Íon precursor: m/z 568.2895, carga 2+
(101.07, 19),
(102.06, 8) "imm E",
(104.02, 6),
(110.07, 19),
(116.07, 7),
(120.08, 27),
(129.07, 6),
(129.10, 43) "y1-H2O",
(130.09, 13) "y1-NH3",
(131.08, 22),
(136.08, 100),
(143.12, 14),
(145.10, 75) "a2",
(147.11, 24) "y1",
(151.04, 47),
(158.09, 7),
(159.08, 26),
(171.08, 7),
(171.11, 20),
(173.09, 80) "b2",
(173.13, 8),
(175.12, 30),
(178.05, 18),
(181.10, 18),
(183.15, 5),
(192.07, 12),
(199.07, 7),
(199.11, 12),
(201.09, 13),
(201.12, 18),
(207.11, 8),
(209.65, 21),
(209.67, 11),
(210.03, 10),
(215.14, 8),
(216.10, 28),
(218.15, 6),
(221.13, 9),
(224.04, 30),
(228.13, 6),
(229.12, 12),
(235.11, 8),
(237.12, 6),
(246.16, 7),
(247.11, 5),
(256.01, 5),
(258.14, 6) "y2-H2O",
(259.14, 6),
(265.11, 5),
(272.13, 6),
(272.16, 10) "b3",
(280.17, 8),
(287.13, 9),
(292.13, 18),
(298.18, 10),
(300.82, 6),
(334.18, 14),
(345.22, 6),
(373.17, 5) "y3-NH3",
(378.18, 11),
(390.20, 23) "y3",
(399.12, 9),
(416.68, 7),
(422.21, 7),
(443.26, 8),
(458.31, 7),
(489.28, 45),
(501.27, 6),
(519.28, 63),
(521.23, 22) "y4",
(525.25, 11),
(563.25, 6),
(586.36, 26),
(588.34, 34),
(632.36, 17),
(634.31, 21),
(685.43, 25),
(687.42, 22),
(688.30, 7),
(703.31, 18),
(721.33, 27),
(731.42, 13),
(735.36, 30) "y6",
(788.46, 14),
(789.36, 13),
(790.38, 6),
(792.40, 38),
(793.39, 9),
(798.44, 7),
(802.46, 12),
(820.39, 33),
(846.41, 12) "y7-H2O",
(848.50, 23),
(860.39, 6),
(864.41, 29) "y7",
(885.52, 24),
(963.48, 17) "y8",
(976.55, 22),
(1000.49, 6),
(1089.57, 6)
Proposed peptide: TAVETLMNEK - 0.99
Theoretical neutral mass: 1134.5591 Da
Mass error: +4.7 ppm
Backbone bonds with an ion: 6 of 9
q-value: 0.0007
Further peaks fit a co-eluting peptide: SAGAYVQIVAR (2+), giving 159.08 b2, 175.12 y1, 216.10 b3, 246.16 y2, 287.13 b4, 345.22 y3, 458.31 y4, 586.36 y5, 685.43 y6, 848.50 y7, 976.55 y9

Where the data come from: Proteins were proteolysed with trypsin. MS instrument: Q Exactive HF.